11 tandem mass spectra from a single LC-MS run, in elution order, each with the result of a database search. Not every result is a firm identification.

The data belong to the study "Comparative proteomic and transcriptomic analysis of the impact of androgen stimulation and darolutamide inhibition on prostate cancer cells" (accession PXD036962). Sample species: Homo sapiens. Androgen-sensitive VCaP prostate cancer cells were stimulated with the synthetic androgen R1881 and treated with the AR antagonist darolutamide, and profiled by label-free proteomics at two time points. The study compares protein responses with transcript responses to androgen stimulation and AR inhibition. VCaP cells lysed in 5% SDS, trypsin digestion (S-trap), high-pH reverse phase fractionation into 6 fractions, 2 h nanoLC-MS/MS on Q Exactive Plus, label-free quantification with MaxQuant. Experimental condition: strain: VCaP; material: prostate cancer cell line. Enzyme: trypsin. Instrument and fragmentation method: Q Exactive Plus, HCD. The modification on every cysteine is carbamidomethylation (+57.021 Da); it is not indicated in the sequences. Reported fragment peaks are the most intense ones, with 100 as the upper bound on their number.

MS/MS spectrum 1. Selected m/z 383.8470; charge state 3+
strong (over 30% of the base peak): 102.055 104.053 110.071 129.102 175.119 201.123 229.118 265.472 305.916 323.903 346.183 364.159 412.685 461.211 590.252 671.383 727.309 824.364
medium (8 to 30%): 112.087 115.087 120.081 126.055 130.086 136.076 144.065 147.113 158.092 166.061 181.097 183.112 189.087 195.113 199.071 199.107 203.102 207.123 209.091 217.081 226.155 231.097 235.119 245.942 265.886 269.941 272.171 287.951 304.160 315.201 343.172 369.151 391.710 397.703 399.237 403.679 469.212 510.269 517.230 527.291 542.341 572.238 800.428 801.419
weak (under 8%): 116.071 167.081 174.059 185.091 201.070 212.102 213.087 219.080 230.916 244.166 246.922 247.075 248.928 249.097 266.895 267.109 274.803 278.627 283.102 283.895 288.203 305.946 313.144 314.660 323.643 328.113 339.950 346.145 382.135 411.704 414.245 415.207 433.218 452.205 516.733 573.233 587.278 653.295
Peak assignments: 175.119 y1, 346.183 y3, 461.211 y4, 590.252 y5, 727.309 y6, 364.159 y6²⁺, 824.364 y7, 412.685 y7²⁺, 229.118 b2, 158.092 y1-NH3, 572.238 y5-H2O, 403.679 y7-H2O²⁺, 452.205 y8-H2O²⁺, 516.733 y9-H2O²⁺, 201.123 a2, 195.113 int(PP), 207.123 int(PH-CO), 235.119 int(PH), 249.097 int(HE-H2O), 267.109 int(HE), 382.135 int(HEN[Deamidated]), 102.055 E immonium, 110.071 H immonium, 112.087 R-NH3 immonium
Interpretation: VEPPHEN[Deamidated]GNR
Estimated probability: 95%

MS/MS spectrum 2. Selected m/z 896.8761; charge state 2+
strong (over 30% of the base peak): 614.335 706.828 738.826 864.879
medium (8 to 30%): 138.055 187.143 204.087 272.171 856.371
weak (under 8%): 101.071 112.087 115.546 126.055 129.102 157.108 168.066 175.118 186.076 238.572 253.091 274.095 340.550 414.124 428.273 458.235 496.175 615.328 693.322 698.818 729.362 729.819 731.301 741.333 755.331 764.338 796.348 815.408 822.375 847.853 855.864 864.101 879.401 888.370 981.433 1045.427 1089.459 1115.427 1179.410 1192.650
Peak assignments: 175.118 y1, 272.171 y2, 428.273 y3, 614.335 y5, 729.362 y6, 738.826 y14²⁺, 796.348 y15²⁺, 731.301 b9, 1179.410 b13, 157.108 y1-H2O, 1045.427 y9-NH3, 706.828 y14-CH4SO²⁺, 729.819 y14-H2O²⁺, 764.338 y15-CH4SO²⁺, 414.124 b6-NH3, 1115.427 b13-CH4SO, 864.879 precursor-CH4SO²⁺, 888.370 precursor-NH3²⁺, 112.087 R-NH3 immonium
Interpretation: GGSN[Deamidated]GGSNVGM[Oxidation]EDGERPR
Estimated probability: 90%

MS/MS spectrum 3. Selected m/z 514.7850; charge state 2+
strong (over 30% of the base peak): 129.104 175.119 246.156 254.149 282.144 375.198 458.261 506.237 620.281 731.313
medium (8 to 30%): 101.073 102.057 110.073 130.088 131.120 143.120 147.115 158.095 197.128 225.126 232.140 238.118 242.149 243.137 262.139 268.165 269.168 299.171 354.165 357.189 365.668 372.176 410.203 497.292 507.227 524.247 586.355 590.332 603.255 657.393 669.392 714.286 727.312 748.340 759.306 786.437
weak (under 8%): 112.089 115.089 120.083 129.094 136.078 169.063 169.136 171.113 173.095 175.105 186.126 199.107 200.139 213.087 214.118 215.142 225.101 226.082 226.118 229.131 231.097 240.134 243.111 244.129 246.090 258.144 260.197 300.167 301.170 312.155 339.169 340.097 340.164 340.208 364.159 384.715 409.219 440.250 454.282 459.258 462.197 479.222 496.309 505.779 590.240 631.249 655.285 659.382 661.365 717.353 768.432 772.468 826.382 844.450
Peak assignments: 147.115 y1, 262.139 y2, 458.261 y4, 586.355 y5, 657.393 y6, 786.437 y7, 243.137 b2, 372.176 b3, 130.088 y1-NH3, 244.129 y2-H2O, 440.250 y4-H2O, 768.432 y7-H2O, 384.715 y7-H2O²⁺, 225.126 b2-H2O, 354.165 b3-H2O, 215.142 a2, 505.779 precursor-H2O²⁺
Interpretation: [Formyl]-LTEAKPVDK
Estimated probability: 85%
Runners-up: another sequence or form (15%)

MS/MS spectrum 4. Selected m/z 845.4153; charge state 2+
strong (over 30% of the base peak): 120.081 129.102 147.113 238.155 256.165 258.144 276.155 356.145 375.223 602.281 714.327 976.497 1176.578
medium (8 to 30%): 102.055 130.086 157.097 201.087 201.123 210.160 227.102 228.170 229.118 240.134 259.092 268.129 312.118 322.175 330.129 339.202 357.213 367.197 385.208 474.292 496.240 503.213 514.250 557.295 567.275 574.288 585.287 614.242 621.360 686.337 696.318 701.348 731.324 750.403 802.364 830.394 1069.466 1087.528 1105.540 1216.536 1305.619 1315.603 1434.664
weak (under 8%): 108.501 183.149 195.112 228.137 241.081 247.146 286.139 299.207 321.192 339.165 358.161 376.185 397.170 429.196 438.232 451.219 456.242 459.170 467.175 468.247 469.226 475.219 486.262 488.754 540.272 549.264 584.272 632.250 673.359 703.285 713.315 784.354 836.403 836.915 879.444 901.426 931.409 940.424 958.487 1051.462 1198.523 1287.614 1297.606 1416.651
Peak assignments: 147.113 y1, 276.155 y2, 375.223 y3, 474.292 y4, 621.360 y5, 750.403 y6, 879.444 y7, 976.497 y8, 488.754 y8²⁺, 1105.540 y9, 1176.578 y10, 1305.619 y11, 1434.664 y12, 157.097 b1, 256.165 b2, 385.208 b3, 514.250 b4, 585.287 b5, 714.327 b6, 940.424 b8, 1069.466 b9, 1216.536 b10, 1315.603 b11, 130.086 y1-NH3, 258.144 y2-H2O, 958.487 y8-H2O, 1087.528 y9-H2O, 1287.614 y11-H2O, 1416.651 y12-H2O, 238.155 b2-H2O, 367.197 b3-H2O, 496.240 b4-H2O, 567.275 b5-H2O, 696.318 b6-H2O, 1051.462 b9-H2O, 1198.523 b10-H2O, 129.102 a1, 228.170 a2, 357.213 a3, 557.295 a5, 686.337 a6, 836.403 precursor-H2O²⁺, 201.087 int(EA), 201.123 int(VE-CO), 227.102 int(EP), 229.118 int(VE), 241.081 int(EE-H2O), 247.146 int(FV), 259.092 int(EE), 312.118 int(EEA-H2O), 330.129 int(EEA), 356.145 int(EPE), 358.161 int(VEE), 376.185 int(EFV), 429.196 int(VEEA), 459.170 int(EEAE), 503.213 int(PEEF), 602.281 int(PEEFV), 701.348 int(PEEFVV), 102.055 E immonium, 120.081 F immonium
Interpretation: [Formyl]-KVEEAEPEEFVVEK
Estimated probability: 90%

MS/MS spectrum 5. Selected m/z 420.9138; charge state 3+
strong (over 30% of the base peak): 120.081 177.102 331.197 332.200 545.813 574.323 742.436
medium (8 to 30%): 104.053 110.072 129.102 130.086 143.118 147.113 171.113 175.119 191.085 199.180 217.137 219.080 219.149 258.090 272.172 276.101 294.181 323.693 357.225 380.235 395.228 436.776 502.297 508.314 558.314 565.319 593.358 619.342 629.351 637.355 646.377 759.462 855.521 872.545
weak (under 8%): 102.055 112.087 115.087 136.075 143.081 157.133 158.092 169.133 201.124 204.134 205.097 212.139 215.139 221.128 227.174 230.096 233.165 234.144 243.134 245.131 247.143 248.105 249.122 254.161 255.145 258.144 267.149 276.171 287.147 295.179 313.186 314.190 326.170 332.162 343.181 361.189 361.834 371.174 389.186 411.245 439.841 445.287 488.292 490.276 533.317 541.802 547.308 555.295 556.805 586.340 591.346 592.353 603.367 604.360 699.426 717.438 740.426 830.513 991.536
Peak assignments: 175.119 y1, 272.172 y2, 646.377 y5, 323.693 y5²⁺, 759.462 y6, 380.235 y6²⁺, 872.545 y7, 436.776 y7²⁺, 502.297 y8²⁺, 545.813 y9²⁺, 574.323 y10²⁺, 171.113 b2, 258.144 b3, 389.186 b4, 158.092 y1-NH3, 254.161 y2-H2O, 255.145 y2-NH3, 411.245 y3-NH3, 558.314 y4-NH3, 629.351 y5-NH3, 742.436 y6-NH3, 855.521 y7-NH3, 565.319 y10-H2O²⁺, 371.174 b4-H2O, 143.118 a2, 361.189 a4, 191.085 int(SM-CO), 199.180 int(IL-CO), 217.137 int(MI-CO), 219.080 int(SM), 227.174 int(IL), 245.131 int(MI), 258.090 int(GSM-H2O), 276.101 int(GSM), 332.162 int(SMI), 104.053 M immonium, 112.087 R-NH3 immonium, 120.081 F immonium
Interpretation: LGSMILAFRPR
Estimated probability: 99%

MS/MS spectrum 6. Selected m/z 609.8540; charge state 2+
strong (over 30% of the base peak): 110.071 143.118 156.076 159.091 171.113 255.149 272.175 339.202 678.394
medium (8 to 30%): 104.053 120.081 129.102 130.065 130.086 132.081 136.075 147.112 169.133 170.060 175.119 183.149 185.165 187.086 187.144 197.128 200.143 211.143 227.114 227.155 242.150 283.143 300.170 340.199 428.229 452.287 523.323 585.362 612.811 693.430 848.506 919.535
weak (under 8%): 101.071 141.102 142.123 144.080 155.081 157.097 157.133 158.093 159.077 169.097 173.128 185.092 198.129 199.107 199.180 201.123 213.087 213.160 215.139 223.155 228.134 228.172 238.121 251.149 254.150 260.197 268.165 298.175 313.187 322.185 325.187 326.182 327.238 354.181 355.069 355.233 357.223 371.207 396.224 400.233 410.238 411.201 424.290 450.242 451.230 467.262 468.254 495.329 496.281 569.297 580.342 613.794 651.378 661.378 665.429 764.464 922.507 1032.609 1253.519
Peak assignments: 156.076 y1, 227.114 y2, 340.199 y3, 468.254 y4, 678.394 y6, 848.506 y8, 919.535 y9, 1032.609 y10, 300.170 b2, 371.207 b3, 428.229 b4, 322.185 y3-H2O, 450.242 y4-H2O, 451.230 y4-NH3, 272.175 a2, 400.233 a4, 242.150 int(LAG), 268.165 int(GLP), 313.187 int(QLA), 339.202 int(PLQ), 355.233 int(LQL), 452.287 int(LPLQ), 523.323 int(PLQLA), 101.071 Q immonium, 110.071 H immonium, 159.091 W immonium
Interpretation: WLAGLPLQLAH
Estimated probability: 99%

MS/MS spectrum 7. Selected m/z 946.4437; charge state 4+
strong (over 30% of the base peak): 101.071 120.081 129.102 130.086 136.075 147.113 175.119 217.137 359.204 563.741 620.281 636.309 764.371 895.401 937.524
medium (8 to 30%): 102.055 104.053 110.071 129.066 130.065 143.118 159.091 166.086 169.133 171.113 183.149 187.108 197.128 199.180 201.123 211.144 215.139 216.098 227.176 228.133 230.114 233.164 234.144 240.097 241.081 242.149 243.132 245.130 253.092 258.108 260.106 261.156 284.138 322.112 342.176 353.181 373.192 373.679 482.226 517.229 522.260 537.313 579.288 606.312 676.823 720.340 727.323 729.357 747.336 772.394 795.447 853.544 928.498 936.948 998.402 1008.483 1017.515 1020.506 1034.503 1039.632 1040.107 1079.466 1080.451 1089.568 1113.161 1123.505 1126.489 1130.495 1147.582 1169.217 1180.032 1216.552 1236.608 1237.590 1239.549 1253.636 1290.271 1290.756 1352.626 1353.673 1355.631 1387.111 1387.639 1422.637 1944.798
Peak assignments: 175.119 y1, 359.204 y3, 522.260 y4, 579.288 y5, 636.309 y6, 764.371 y7, 895.401 y8, 1008.483 y9, 1123.505 y10, 1236.608 y11, 998.402 b9, 1126.489 b10, 563.741 b10²⁺, 1239.549 b11, 620.281 b11²⁺, 1352.626 b12, 676.823 b12²⁺, 720.340 b13²⁺, 1130.495 b20²⁺, 1180.032 b21²⁺, 342.176 y3-NH3, 747.336 y7-NH3, 373.679 y7-H2O²⁺, 1422.637 b13-NH3, 129.066 int(GA), 187.108 int(VS), 199.180 int(IL-CO), 201.123 int(LS), 216.098 int(SQ), 217.137 int(LM-CO), 227.176 int(IL), 240.097 int(EGA-H2O), 242.149 int(QI), 245.130 int(LM), 258.108 int(EGA), 260.106 int(MQ), 373.192 int(LMQ), 101.071 Q immonium, 102.055 E immonium, 104.053 M immonium, 110.071 H immonium, 120.081 F immonium, 136.075 Y immonium
Interpretation: MTSHHFEGAQILSQLQCSGM[Oxidation]VSVLDLMQGGYPSR picked at isotope +2
Estimated probability: 95%

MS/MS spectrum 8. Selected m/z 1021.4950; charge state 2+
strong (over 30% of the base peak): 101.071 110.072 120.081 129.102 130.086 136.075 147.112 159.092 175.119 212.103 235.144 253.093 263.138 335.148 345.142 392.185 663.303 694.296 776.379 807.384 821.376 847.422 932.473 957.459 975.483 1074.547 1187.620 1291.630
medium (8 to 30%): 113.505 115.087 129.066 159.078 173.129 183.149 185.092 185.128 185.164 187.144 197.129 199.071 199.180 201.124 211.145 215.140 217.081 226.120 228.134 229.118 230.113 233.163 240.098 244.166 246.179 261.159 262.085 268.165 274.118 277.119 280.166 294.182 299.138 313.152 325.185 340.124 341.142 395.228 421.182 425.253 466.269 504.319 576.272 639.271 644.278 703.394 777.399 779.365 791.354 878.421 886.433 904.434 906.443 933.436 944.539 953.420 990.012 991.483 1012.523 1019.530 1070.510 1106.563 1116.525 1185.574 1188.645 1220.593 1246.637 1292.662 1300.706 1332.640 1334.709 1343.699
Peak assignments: 175.119 y1, 335.148 y2, 694.296 y5, 807.384 y6, 906.443 y7, 1019.530 y8, 1106.563 y9, 1220.593 y10, 1291.630 y11, 262.085 b3, 821.376 b8, 120.081 F immonium
Interpretation: GGM[Oxidation]VFELANSIVLPFDCR picked at isotope +1
Estimated probability: 99%

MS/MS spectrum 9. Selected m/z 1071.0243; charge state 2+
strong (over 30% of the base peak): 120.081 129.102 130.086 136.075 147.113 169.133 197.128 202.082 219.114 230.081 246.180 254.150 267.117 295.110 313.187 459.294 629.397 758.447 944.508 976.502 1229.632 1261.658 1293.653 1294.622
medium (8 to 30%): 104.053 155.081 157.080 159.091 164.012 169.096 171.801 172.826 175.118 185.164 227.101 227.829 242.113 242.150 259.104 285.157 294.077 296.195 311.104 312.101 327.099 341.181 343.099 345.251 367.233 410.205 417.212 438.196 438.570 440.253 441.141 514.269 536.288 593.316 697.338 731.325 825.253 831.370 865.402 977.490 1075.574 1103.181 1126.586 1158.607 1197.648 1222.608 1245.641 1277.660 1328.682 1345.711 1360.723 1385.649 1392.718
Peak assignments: 147.113 y1, 246.180 y2, 345.251 y3, 459.294 y4, 629.397 y6, 758.447 y7, 976.502 y8, 1075.574 y9, 1222.608 y10, 1293.653 y11, 1392.718 y12, 295.110 b2, 129.102 y1-H2O, 130.086 y1-NH3, 1158.607 y10-CH4SO, 731.325 b7-H2O, 831.370 b8-NH3, 267.117 a2, 242.113 int(SGP), 254.150 int(GPV), 259.104 int(NSG), 285.157 int(GLN), 296.195 int(PVV), 313.187 int(NVV), 341.181 int(SGPV), 367.233 int(PVVA), 514.269 int(PVVAM[Oxidation]), 104.053 M immonium, 136.075 Y immonium, 159.091 W immonium
Interpretation: YMNSGPVVAM[Oxidation]VW[Dioxidation]EGLNVVK
Estimated probability: 90%

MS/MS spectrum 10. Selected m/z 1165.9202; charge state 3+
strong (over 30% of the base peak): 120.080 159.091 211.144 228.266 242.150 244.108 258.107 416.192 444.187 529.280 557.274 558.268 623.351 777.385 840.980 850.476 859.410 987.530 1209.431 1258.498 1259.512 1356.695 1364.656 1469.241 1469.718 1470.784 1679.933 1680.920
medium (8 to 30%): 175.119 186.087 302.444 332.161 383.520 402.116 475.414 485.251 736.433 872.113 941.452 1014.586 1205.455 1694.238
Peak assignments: 175.119 y1, 623.351 y5, 736.433 y6, 850.476 y7, 987.530 y8, 1470.784 y12, 1680.920 y14, 840.980 y14²⁺, 1364.656 y25²⁺, 1469.718 y27²⁺, 258.107 b3, 444.187 b4, 557.274 b5, 416.192 a4, 186.087 int(GQ), 211.144 int(LP), 242.150 int(LQ), 244.108 int(GW), 120.080 F immonium, 159.091 W immonium
Interpretation: AEGWLPLSGGQGQSEDSDPLLQQ[Deamidated]IHNITSFIR picked at isotope +1
Estimated probability: 45%
Runners-up: AEGWLPLSGGQGQSEDSDPLLQ[Deamidated]QIHNITSFIR picked at isotope +1 (45%); another sequence or form (10%)

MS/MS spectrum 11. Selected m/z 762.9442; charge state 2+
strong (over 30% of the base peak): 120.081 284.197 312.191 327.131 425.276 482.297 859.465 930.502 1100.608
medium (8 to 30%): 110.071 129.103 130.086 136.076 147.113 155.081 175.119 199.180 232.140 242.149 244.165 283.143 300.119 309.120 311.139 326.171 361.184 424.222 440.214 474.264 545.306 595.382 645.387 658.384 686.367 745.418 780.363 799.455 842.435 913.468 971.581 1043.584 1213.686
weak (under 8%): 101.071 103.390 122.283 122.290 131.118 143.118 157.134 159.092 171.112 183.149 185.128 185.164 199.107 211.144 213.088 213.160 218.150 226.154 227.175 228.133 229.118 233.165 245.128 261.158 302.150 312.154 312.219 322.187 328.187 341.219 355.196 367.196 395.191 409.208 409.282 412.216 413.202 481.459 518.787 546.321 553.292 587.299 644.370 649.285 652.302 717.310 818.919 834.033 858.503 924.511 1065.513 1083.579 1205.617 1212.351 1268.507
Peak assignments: 175.119 y1, 232.140 y2, 361.184 y3, 474.264 y4, 545.306 y5, 658.384 y6, 745.418 y7, 859.465 y8, 930.502 y9, 1043.584 y10, 1100.608 y11, 1213.686 y12, 199.107 b2, 312.191 b3, 425.276 b4, 482.297 b5, 595.382 b6, 842.435 y8-NH3, 913.468 y9-NH3, 1083.579 y11-NH3, 171.112 a2, 284.197 a3, 157.134 int(LA-CO), 185.128 int(LA), 199.180 int(LL-CO), 227.175 int(LL), 242.149 int(GLA), 341.219 int(GLLG)
Interpretation: [Formyl]-LGLLGLANSLAIEGR
Estimated probability: 90%